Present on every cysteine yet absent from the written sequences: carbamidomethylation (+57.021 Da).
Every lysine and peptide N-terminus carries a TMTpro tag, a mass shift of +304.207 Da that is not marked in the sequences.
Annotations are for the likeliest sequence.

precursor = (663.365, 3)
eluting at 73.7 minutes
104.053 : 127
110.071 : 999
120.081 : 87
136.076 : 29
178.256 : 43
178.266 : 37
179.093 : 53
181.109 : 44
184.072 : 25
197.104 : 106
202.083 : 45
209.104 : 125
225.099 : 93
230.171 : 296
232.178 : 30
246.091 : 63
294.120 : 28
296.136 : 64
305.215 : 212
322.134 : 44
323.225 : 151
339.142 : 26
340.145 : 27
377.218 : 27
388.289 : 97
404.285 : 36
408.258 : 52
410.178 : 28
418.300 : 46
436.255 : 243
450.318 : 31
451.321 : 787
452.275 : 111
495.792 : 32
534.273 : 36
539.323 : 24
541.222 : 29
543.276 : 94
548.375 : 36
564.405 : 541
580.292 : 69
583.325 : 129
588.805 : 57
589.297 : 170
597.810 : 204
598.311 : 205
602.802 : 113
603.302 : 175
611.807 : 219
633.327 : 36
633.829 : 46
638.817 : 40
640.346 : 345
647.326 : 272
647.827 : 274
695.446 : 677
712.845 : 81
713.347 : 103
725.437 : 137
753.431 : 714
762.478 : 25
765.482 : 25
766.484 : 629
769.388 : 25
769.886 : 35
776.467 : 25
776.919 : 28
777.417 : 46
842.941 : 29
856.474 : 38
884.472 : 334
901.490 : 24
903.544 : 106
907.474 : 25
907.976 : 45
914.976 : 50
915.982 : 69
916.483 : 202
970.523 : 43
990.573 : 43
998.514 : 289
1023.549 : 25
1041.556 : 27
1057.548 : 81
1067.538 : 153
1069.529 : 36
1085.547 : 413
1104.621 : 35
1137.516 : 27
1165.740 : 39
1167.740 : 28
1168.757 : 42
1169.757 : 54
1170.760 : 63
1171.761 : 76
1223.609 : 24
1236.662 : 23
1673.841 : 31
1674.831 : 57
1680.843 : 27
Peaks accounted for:
110.071: imm. H
451.321: y1
753.431: b4
695.446: y3
766.484: y4
564.405: y2
1085.547: b7
640.346: b3
884.472: b5
998.514: b6
647.827: b9^2+ isotope
647.326: b9^2+
436.255: b1
611.807: b8^2+
305.215: intact tag
1067.538: b7-H2O
725.437: a4
583.325: b2
104.053: imm. M
209.104: int. HA
602.802: b8-H2O^2+
452.275: y5^2+
903.544: y5
197.104: int. SH-CO
713.347: b10^2+ isotope
225.099: int. SH
120.081: imm. F
712.845: b10^2+
1057.548: a7
296.136: int. SHA
246.091: int. MN
408.258: a1
777.417: y11^2+ isotope
202.083: int. NS
181.109: int. HA-CO
970.523: a6
990.573: y6
638.817: b9-NH3^2+
856.474: a5
1104.621: y7
769.886: b11^2+ isotope
495.792: y6^2+
410.178: int. NSHA
776.919: y11^2+
340.145: int. HAM
339.142: int. NSH
184.072: int. NS-H2O
769.388: b11^2+
Peptide: MFGLMNSHAMLK (almost certain)
PTMs: only the fixed ones; Formula: C76[13C]14H148N18[15N]4O21S3; Matched intensity: 74%; Cleavages seen: 11 of 11; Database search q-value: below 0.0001; Source protein: Basement membrane-specific heparan sulfate proteoglycan core protein (Hspg2, Q05793); Taxon: Mus musculus; Precursor neutral mass: 1987.073 Da

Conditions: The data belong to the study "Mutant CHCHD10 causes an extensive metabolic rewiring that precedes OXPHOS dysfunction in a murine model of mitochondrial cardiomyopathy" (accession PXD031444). Organism: Mus musculus. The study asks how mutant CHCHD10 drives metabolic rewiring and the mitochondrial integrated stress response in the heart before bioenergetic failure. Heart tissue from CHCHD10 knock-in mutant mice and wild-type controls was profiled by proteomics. Experimental condition: material: heart. Enzyme: trypsin. The fragmentation method was HCD, and the measurements were made on Orbitrap Fusion Lumos.